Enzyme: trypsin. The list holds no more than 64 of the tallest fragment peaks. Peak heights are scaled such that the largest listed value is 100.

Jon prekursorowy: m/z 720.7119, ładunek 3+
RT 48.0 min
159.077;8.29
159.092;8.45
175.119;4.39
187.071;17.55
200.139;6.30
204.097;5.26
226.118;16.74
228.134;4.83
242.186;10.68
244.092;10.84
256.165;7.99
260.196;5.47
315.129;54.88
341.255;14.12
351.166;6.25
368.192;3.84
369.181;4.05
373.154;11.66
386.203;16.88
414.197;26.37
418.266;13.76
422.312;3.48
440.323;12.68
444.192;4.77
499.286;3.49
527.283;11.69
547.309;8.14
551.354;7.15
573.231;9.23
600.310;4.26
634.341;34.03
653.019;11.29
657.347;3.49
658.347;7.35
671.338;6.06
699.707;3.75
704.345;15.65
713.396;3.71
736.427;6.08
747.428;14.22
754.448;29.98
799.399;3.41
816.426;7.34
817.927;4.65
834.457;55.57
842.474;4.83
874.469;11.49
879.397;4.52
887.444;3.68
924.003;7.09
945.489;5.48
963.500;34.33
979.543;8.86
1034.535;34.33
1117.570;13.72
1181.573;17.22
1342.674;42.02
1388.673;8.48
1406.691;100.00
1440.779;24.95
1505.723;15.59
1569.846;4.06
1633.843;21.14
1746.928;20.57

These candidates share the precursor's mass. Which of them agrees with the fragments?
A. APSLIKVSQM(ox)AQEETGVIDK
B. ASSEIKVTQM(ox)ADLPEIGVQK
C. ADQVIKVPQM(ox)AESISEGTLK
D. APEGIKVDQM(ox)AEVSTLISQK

Pick C, ADQVIKVPQM(ox)AESISEGTLK. For the b and y ions, the match counts are 0 for A, 1 for B, 17 for C and 0 for D.

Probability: 99%
Labelled peaks:
* 159.077 = a_2
* 187.071 = b_2
* 200.139 = int. QV-CO
* 226.118 = int. PQ
* 228.134 = int. QV
* 242.186 = y_2-H2O
* 244.092 = int. DQ
* 260.196 = y_2
* 315.129 = b_3
* 341.255 = int. VIK
* 373.154 = int. PQM(ox)
* 386.203 = a_4
* 414.197 = b_4
* 418.266 = y_4
* 440.323 = int. VIKV
* 444.192 = int. PQM(ox)A
* 499.286 = a_5
* 527.283 = b_5
* 547.309 = y_5
* 573.231 = int. PQM(ox)AE
* 634.341 = y_6
* 747.428 = y_7
* 754.448 = b_7
* 834.457 = y_8
* 945.489 = y_9-H2O
* 963.500 = y_9
* 1034.535 = y_10
* 1117.570 = y_11-CH4SO
* 1181.573 = y_11
* 1388.673 = y_13-H2O
* 1406.691 = y_13
* 1569.846 = y_15-CH4SO
* 1633.843 = y_15
* 1746.928 = y_16